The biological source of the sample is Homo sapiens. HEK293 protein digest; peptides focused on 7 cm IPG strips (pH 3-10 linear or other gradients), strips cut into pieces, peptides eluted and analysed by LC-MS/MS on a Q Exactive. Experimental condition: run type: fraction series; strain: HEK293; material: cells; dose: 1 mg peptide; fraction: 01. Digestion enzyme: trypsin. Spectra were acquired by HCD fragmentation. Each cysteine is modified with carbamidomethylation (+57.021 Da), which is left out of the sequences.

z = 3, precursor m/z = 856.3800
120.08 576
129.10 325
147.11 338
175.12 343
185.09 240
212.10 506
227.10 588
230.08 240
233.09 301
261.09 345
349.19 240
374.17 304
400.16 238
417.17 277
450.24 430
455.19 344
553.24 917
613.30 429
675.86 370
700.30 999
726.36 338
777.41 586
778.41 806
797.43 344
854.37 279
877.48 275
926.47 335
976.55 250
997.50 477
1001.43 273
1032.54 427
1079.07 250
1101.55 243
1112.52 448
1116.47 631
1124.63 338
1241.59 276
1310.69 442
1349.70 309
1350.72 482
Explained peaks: 147.11 -> y1 +K | 349.19 -> y3 +AM | 450.24 -> y4 +T | 613.30 -> y5 +Y | 797.43 -> y7 +AL | 926.47 -> y8 +E | 997.50 -> y9 +A | 1112.52 -> y10 +D | 553.24 -> b5 | 700.30 -> b6 +F | 854.37 -> b8 +PG | 1116.47 -> b10 +FD | 129.10 -> y1-H2O | 212.10 -> int PN | 400.16 -> int HDF | 417.17 -> int DFPG | 455.19 -> int DPNQ | 120.08 -> imm. F
Top candidate: (carb)-GSIHDFPGFDPNQDAEALYTAMK (0.90)
Monoisotopic mass: 2566.1435 Da
Precursor mass error: -9.8 ppm
Explained intensity: 50%
Backbone bonds with an ion: 12 of 22
Source protein: Annexin A6 (ANXA6, P08133)
Species: Homo sapiens